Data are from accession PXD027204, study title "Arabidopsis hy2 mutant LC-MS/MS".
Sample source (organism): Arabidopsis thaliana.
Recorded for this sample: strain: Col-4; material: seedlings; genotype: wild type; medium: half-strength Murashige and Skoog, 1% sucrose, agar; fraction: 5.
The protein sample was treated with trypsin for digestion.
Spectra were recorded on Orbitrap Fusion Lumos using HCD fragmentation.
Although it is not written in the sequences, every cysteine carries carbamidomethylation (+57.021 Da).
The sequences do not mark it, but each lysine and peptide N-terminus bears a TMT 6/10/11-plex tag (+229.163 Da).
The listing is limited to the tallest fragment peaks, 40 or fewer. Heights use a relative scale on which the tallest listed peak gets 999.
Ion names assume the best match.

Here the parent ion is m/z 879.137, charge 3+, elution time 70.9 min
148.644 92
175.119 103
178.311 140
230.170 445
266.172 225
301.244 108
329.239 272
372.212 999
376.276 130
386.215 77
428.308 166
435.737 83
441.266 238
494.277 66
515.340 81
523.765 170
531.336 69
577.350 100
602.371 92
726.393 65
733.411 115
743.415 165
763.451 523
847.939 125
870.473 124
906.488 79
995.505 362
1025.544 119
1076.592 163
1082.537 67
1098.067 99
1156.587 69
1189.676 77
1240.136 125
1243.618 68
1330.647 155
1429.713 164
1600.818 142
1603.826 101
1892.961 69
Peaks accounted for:
* 175.119 = y1 +R
* 531.336 = y4 +SLR
* 266.172 = y4^2+
* 743.415 = y6 +PD
* 372.212 = y6^2+
* 523.765 = y9^2+ +TSD
* 1098.067 = y21^2+
* 441.266 = b2 +PN
* 906.488 = b7
* 1076.592 = b9 +VA
* 1189.676 = b10 +I
* 726.393 = y6-NH3
* 230.170 = tag ion
Rank 1: PNPPPSSVAILTADTSDPDSLRR 90%
Elemental formula: C110[13C]4H188N31[15N]O39
Intensity explained: 44%
Backbone bonds with an ion: 8 of 22
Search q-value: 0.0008
Measured neutral mass: 2634.389 Da